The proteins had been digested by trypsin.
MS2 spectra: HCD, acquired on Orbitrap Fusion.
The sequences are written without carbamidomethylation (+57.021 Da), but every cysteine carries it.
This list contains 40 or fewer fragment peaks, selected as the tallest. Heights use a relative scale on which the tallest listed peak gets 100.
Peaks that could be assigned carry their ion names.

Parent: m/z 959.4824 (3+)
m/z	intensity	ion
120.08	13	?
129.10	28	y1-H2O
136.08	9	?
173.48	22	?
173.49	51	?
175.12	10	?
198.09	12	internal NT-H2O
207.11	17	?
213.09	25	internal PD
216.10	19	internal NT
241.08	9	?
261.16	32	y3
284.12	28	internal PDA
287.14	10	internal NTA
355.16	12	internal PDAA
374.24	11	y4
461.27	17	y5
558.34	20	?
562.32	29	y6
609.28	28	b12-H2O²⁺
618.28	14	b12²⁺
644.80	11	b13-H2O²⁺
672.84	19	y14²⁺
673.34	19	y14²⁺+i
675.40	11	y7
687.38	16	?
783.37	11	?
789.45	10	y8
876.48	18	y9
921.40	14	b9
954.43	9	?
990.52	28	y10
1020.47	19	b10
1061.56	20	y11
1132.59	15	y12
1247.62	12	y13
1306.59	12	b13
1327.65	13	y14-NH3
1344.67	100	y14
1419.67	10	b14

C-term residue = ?
The residue is lysine (K).

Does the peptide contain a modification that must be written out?
Yes, the peptide bears deamidation on N3 and oxidation on M8.

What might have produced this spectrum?
1) TKN(deam)GDSGM(ox)LVNTALLPDAANSNITSIGGK (fairly confident)